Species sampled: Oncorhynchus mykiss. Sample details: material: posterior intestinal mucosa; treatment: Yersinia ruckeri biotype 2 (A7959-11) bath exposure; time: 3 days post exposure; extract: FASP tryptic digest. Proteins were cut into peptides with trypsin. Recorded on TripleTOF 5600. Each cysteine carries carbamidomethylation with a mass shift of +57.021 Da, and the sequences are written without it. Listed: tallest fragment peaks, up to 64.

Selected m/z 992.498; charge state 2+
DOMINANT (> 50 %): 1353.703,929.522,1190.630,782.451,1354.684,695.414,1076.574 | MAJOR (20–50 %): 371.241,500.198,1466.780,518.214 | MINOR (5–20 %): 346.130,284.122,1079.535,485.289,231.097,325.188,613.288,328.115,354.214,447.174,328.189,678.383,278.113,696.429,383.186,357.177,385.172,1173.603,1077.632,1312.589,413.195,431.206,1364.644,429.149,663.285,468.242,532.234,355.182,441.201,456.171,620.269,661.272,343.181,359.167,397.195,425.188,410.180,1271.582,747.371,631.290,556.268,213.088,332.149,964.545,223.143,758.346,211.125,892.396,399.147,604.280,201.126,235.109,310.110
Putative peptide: ATETDIYNFFSPLNPVR 0.99
PTMs: none
Formula: C91H134N22O28
Share of listed intensity explained: 66%
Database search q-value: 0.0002
Measured neutral mass: 1982.981 Da
Assigned peaks: y11+ 1353.703 | y8+ 929.522 | y10+ 1190.630 | y7+ 782.451 | y6+ 695.414 | y9+ 1076.574 | y3+ 371.241 | b5-H2O+ 500.198 | y12+ 1466.780 | b5+ 518.214 | b3-H2O+ 284.122 | y4+ 485.289 | int TE 231.097 | int PLN 325.188 | b6-H2O+ 613.288 | y3-NH3+ 354.214 | int TETD 447.174 | y6-NH3+ 678.383 | int YN 278.113 | b4-H2O+ 385.172 | y10-NH3+ 1173.603 | b11-H2O+ 1271.582 | b6+ 631.290 | int TE-H2O 213.088 | int FS 235.109